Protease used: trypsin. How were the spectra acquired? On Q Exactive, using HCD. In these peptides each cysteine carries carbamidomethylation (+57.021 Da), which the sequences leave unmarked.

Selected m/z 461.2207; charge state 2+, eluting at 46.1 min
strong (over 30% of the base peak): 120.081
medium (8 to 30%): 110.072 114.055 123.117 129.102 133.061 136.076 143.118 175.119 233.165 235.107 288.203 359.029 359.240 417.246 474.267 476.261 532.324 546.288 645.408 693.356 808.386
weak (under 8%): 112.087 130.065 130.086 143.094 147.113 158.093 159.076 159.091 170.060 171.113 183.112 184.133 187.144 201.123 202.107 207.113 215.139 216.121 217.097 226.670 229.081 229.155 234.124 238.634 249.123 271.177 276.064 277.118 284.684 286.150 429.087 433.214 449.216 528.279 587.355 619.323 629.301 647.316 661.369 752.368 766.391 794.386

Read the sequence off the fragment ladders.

Precursor m/z 461.2207 at 2+ works out to 920.427 Da neutral mass.

y series, read from the C-terminus, beginning at water plus a proton (19.018):
y1 175.119: +156.101 = R
y2 288.203: +113.084 = L/I
y3 417.246: +129.043 = E
y4 546.288: +129.042 = E
y5 693.356: +147.068 = F
y6 808.386: +115.030 = D
MH+ exceeds the last y ion by 113.05, corresponding to A with the terminal +42.01

Here is the b series, read from the N-terminus and starting from a proton (1.007):
b1 114.055: +113.048 = A with the terminal +42.01
b2 229.081: +115.026 = D

[Acetyl]-ADFEELR is the matched peptide, and its calculated mass is 920.424 Da. The mass differences alone cannot distinguish L from I.

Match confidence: secure, 99%
Peaks accounted for:
- F immonium, 120.081
- y1, 175.119
- y4, 546.288
- y2, 288.203
- y3, 417.246
- b1, 114.055
- y5, 693.356
- y6, 808.386
- y1-NH3, 158.093
- y2-NH3, 271.177
- y4-H2O, 528.279
- b2, 229.081
- R-NH3 immonium, 112.087